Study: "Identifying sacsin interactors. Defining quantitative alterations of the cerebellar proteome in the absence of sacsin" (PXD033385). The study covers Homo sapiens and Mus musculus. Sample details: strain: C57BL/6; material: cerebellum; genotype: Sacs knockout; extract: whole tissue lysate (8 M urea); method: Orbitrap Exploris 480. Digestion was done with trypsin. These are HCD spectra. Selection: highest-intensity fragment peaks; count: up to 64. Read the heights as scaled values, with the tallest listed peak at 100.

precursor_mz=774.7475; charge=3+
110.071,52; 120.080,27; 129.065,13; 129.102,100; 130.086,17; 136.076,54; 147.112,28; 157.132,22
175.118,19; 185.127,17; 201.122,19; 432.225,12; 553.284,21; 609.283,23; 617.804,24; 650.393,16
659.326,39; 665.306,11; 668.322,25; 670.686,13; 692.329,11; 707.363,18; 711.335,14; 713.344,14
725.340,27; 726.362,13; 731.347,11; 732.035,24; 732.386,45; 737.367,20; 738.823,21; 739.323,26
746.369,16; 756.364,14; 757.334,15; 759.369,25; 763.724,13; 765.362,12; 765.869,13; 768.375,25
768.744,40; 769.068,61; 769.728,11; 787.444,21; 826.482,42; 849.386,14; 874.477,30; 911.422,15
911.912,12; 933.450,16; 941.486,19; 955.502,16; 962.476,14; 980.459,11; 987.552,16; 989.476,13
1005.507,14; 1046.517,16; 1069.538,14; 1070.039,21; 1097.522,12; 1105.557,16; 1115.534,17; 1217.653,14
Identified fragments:
immonium H: 110.071
immonium F: 120.080
y1-H2O: 129.102
y1-NH3: 130.086
y1: 147.112
a2: 157.132
b2: 185.127
b7++: 432.225
b9++: 553.284
b10-NH3++: 609.283
b10++: 617.804
y5: 650.393
b11-H2O++: 659.326
b11++: 668.322
b13-H2O++: 759.369
b13++: 768.375
precursor-H2O+++: 768.744
precursor-NH3+++: 769.068
y6: 787.444
y7: 874.477
y8: 987.552
y17++: 1069.538
y17++ M+1: 1070.039
b9: 1105.557
y10: 1217.653
ID: LAEQHRQIEETLSHFRLSK
Certainty: fairly high
Also possible: n/a
Chemical formula: C101H164N32O31
Monoisotopic mass: 2321.2240 Da
Matched intensity: 50%
Source protein: Hexokinase-1 (Hk1, P17710)
Protein positions: 519-537
Measured neutral mass: 2321.221 Da
Order taken from the database: L1-A2, E3-Q7, I8-E9, F15-S18